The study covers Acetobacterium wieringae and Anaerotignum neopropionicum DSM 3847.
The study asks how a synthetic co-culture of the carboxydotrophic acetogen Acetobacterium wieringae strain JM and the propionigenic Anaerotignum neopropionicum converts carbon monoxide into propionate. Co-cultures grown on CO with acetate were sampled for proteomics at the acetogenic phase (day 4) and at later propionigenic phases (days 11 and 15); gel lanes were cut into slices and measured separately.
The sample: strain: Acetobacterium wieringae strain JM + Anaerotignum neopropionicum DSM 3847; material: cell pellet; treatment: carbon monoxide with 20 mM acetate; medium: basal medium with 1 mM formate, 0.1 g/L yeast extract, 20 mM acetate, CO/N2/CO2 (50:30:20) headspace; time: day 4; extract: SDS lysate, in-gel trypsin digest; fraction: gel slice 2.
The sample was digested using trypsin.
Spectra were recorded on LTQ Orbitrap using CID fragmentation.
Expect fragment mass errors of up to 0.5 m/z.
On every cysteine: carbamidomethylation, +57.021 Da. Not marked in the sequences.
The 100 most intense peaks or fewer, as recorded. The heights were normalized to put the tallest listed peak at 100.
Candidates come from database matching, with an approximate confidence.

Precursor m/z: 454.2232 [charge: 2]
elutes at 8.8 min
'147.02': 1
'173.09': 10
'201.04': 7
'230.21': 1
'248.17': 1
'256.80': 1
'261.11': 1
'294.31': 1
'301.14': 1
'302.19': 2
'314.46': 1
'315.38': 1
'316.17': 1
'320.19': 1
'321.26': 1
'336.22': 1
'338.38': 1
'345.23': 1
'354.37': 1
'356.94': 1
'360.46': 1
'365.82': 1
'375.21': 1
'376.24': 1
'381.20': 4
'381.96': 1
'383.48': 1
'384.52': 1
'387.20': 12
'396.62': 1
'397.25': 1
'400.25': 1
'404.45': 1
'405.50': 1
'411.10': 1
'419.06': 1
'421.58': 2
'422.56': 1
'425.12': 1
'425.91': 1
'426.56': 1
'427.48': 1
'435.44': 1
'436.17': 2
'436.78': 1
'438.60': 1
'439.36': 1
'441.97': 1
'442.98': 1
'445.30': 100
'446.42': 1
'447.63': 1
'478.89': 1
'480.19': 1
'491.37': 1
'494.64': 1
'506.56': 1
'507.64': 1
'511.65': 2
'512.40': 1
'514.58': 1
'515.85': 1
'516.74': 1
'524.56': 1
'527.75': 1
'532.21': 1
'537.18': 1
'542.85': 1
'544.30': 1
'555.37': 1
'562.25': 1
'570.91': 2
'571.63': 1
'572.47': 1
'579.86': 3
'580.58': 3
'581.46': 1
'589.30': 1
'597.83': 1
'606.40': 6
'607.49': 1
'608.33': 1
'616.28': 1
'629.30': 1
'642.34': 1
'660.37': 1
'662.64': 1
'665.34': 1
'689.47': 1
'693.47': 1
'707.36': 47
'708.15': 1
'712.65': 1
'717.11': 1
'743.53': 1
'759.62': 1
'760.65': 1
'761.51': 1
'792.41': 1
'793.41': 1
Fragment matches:
- y5, 606.40
- y6 +T, 707.36
- b2 +SL, 201.04
- a2, 173.09
- prec-H2O++, 445.30
- y5 isotope, 607.49
Candidate sequences:
- SLTDDQTK, 70%
Measured neutral mass: 906.432 Da